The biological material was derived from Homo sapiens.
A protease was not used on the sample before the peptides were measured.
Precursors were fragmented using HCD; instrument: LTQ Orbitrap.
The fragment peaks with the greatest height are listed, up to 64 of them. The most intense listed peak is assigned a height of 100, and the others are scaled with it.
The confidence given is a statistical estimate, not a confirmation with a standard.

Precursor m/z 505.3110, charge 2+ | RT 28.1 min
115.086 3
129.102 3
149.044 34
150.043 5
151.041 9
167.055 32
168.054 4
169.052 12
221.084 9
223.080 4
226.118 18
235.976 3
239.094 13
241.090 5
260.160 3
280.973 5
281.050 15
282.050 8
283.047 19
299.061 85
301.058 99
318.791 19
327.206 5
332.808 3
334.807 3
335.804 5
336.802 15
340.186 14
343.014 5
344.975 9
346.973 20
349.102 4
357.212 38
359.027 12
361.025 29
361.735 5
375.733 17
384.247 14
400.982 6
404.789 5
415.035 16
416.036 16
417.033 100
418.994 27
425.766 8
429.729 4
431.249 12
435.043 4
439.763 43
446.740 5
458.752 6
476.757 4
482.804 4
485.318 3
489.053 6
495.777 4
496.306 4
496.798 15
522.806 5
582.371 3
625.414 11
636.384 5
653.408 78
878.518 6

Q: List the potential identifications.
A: KRLSPAPQL (firm)

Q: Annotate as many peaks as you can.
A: 260.160 -> y2 | 357.212 -> y3 | 485.318 -> b4 | 582.371 -> b5 | 653.408 -> b6 | 327.206 -> b6++ | 375.733 -> b7++ | 878.518 -> b8 | 439.763 -> b8++ | 340.186 -> y3-NH3 | 636.384 -> b6-NH3 | 431.249 -> b8-NH3++ | 625.414 -> a6 | 496.306 -> p-H2O++ | 496.798 -> p-NH3++

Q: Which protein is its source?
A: SUN domain-containing protein 2 (SUN2, Q9UH99), residues 51 to 59.

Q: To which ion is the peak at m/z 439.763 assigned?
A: The ion at m/z 439.763 is b8++, corresponding to the first 8 residues (KRLSPAPQ), charge 2+.

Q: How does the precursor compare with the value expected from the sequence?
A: Theoretical m/z = 505.3113, thus error = -0.6 ppm.

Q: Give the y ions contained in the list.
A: y2 and y3.